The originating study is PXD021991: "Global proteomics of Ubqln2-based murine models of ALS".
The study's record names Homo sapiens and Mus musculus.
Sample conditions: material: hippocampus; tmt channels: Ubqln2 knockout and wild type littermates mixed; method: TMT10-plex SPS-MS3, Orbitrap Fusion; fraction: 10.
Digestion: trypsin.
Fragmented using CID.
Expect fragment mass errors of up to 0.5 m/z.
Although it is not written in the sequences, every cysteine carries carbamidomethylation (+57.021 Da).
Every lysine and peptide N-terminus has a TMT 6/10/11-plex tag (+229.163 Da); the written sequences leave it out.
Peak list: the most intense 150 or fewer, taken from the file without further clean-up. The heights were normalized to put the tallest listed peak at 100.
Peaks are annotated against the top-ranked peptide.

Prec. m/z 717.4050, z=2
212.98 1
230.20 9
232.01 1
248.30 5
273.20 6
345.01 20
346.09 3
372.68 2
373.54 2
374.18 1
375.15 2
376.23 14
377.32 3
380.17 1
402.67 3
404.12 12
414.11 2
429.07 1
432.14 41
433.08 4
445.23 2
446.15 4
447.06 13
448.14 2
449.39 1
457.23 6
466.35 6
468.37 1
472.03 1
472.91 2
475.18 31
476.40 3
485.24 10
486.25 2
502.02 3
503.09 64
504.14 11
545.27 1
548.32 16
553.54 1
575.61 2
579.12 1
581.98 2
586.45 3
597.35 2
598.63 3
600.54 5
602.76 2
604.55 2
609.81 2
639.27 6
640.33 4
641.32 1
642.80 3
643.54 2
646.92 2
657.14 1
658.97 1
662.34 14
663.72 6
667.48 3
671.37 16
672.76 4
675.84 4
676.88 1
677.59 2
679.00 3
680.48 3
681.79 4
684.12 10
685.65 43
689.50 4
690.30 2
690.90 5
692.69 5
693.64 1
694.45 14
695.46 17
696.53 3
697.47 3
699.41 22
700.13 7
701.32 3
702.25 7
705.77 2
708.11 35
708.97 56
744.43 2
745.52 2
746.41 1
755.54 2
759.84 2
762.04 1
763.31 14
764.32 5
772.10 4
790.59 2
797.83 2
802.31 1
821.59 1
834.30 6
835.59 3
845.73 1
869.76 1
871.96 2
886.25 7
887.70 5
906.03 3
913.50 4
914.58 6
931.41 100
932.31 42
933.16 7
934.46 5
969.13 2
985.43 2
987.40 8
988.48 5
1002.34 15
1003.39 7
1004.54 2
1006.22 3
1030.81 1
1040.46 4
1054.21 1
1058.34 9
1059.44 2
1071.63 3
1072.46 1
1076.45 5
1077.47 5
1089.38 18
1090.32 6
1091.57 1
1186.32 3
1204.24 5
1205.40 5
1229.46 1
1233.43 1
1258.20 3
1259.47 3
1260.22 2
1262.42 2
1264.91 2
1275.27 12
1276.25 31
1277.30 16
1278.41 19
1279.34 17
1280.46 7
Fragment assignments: 376.23 y1 +K | 447.06 y2 +A | 548.32 y3 +T | 662.34 y4 +N | 763.31 y5 +T | 834.30 y6 +A | 931.41 y7 +P | 1002.34 y8 +A | 1089.38 y9 +S | 345.01 b1 +D | 432.14 b2 +S | 503.09 b3 +A | 671.37 b5 +PA | 886.25 b7 +TN | 987.40 b8 +T | 1058.34 b9 +A | 414.11 b2-H2O | 485.24 b3-H2O | 1040.46 b9-H2O | 404.12 a2 | 475.18 a3 | 708.11 parent-H2O++ | 377.32 y1 M+1 | 433.08 b2 M+1 | 448.14 y2 M+1 | 486.25 b3-H2O M+1 | 504.14 b3 M+1 | 764.32 y5 M+1 | 932.31 y7 M+1 | 988.48 b8 M+1 | 1003.39 y8 M+1 | 1059.44 b9 M+1 | 1090.32 y9 M+1
Top candidate: DSAPATNTAK, firm
Elemental formula: C55[13C]8H106N14[15N]2O21 | Error: +1.9 ppm | Intensity explained: 50% | Cleavages seen: 9 of 9 | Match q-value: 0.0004 | Organism: Mus musculus | Observed mass: 1432.795 Da